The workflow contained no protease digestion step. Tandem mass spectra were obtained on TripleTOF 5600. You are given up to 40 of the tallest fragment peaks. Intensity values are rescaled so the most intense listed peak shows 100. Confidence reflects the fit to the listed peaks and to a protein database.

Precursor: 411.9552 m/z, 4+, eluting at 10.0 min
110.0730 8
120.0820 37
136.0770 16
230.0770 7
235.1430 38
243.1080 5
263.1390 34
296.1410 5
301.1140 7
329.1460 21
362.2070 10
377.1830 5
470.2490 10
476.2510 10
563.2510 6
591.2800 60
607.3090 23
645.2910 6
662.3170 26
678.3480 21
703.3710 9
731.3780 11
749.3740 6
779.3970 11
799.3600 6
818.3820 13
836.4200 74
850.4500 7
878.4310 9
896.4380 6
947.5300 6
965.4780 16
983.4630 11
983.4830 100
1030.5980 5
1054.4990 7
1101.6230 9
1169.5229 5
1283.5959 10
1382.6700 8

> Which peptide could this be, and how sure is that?
VYVNDAFGTAHRAHS
Match confidence: 99%
Competing matches: n/a

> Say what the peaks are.
110.0730: imm. H, 120.0820: imm. F, 136.0770: imm. Y, 230.0770: int(ND), 235.1430: a2, 243.1080: y2, 263.1390: b2, 296.1410: y3-H2O, 301.1140: int(NDA), 329.1460: int(VND), 362.2070: b3, 377.1830: int(YVN), 470.2490: y4, 476.2510: b4, 591.2800: b5, 607.3090: y5, 645.2910: b6-NH3, 662.3170: b6, 678.3480: y6, 779.3970: y7, 836.4200: y8, 965.4780: y9-H2O, 983.4830: y9, 1054.4990: y10, 1169.5229: y11, 1283.5959: y12, 1382.6700: y13

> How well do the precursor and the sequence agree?
The calculated m/z is 411.9524, so the error is +6.8 ppm.

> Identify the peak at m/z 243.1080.
Identity of m/z 243.1080: y2 - the last 2 residues (HS), charge 1+.

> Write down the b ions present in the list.
b2, b3, b4, b5 and b6.